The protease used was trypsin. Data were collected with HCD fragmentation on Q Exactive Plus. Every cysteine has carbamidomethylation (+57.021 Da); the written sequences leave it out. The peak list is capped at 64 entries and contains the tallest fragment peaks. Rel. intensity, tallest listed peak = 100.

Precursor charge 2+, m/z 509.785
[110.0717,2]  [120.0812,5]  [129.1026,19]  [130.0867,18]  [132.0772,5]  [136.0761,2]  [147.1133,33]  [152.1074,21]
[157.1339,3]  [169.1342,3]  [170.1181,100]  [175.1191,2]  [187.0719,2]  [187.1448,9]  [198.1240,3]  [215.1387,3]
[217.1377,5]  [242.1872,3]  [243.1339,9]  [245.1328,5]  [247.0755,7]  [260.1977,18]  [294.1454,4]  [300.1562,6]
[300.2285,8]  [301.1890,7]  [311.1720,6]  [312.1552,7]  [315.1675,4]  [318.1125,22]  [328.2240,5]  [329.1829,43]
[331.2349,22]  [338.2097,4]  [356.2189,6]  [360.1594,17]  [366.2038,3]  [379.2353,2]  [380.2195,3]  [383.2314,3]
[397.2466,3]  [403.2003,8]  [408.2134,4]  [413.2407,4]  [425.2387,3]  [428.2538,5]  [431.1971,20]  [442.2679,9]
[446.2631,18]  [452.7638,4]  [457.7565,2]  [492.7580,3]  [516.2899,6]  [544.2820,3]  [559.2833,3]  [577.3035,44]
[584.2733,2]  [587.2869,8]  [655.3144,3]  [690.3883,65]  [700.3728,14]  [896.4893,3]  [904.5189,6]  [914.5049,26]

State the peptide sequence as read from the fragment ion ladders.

With a charge of 2+, the precursor at m/z 509.785 amounts to 1017.555 Da as a neutral molecule.

The y-ion series, read from the C-terminus, with a start of 19.018 (water plus a proton):
y1 147.1133: +128.0955 = K
y2 260.1977: +113.0844 = L/I
y3 331.2349: +71.0372 = A
y4 446.2631: +115.0282 = D
y5 577.3035: +131.0404 = M
y6 690.3883: +113.0848 = L/I
y? 904.5189: +214.1306 = a mass that would fit L/I + T
Last y -> MH+ (whole peptide): 114.04 = N

b series, N-terminal end first, starting from the mass of a proton (1.007):
b? 329.1829: +328.1756 = residues left unassigned
b? 442.2679: +113.0850 = L/I

So far the sequence reads N<gap 214.1306>LMDALK, with masses in place of the unread parts. Read L as L or I.

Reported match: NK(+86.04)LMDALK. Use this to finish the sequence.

The gap of 214.1306 is K(+86.04), calculated 214.132.
The peptide's calculated mass is 1017.553 Da.

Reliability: probable, 90%
Assignments: 129.10 -> y1-H2O, 130.09 -> y1-NH3, 147.11 -> y1, 187.07 -> internal-DA, 217.14 -> internal-LM-CO, 242.19 -> y2-H2O, 245.13 -> internal-LM, 247.08 -> internal-MD, 260.20 -> y2, 300.16 -> internal-DAL, 300.23 -> internal-K(+86.04)L-CO, 301.19 -> a2, 311.17 -> b2-H2O, 312.16 -> b2-NH3, 318.11 -> internal-MDA, 328.22 -> internal-K(+86.04)L, 329.18 -> b2, 331.23 -> y3, 360.16 -> internal-LMD, 425.24 -> b3-NH3, 428.25 -> y4-H2O, 431.20 -> internal-LMDA, 442.27 -> b3, 446.26 -> y4, 452.76 -> y7++, 577.30 -> y5, 690.39 -> y6, 904.52 -> y7